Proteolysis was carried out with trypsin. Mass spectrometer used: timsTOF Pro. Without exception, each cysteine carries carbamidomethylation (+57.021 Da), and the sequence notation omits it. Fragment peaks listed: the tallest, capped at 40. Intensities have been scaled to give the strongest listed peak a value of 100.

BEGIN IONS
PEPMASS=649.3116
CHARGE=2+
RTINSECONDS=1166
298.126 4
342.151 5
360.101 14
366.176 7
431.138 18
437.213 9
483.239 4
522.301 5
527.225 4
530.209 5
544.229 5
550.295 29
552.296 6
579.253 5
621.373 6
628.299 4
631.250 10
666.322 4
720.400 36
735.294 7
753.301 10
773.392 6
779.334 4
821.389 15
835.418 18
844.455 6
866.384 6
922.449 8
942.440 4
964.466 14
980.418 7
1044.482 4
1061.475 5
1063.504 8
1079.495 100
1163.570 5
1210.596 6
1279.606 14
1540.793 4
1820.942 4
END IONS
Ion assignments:
366.176,b(3) +HLD
437.213,b(4) +A
550.295,b(5) +L
720.400,b(7) +VA
835.418,b(8) +D
964.466,b(9) +E
1079.495,b(10) +D
631.250,y(6)-H2O
1061.475,b(10)-H2O
522.301,a(5)
360.101,int(DED)
431.138,int(ADED)
Interpretation: HLDALVADEDLS [confident]
Modified residues: none
Molecular formula: C55H88N14O22
Precursor mass error: -8.6 ppm
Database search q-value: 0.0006
Precursor neutral mass: 1296.609 Da